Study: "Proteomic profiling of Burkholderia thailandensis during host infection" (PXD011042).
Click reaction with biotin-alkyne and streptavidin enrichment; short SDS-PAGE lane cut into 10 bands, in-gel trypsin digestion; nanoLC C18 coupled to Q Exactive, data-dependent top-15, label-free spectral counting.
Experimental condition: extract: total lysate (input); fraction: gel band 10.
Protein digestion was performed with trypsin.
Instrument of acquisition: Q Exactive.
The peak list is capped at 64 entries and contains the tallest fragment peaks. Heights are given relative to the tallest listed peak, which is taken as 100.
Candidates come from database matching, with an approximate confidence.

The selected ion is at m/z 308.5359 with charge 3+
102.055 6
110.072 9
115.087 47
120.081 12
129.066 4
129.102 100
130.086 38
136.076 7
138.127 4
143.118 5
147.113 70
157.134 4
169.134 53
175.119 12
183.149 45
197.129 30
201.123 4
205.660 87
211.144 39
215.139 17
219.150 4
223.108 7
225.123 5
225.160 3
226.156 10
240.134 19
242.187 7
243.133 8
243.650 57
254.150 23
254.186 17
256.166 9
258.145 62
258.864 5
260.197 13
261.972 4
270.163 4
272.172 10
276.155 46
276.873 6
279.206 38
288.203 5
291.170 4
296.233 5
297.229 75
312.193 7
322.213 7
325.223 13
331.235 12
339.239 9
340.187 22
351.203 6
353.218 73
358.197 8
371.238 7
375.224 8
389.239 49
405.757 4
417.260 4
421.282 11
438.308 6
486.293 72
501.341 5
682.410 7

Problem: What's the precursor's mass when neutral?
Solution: Using (m/z − 1.00728) × 3, the mass is 922.586 Da.

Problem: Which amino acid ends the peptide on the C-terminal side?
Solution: Lysine, written K.

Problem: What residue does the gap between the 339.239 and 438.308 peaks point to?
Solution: The two peaks differ by 99.069; this matches valine (V), residue mass 99.068.

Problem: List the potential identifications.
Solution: IKPVPLEK
Match confidence: 99%
Other possibilities: none close

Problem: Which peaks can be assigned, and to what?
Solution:
129.10,y1-H2O
486.29,y4
147.11,y1
258.15,y2-H2O
243.65,y4^2
389.24,y3
276.16,y2
211.14,b4-NH3^2
130.09,y1-NH3
340.19,internal-PLE
325.22,internal-KPV
421.28,b4-NH3
339.24,b3
682.41,y6
242.19,b2
322.21,b3-NH3
438.31,b4
102.06,immonium E
405.76,y7^2
225.16,b2-NH3

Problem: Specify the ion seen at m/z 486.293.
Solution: The m/z 486.293 peak is y4, meaning the last 4 residues (PLEK), charge 1+.

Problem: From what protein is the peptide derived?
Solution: Fructose-1,6-bisphosphate aldolase (fba, A0AAW9D4J3, Burkholderia thailandensis), residues 332 to 339.

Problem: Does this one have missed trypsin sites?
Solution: Missed cleavages: none.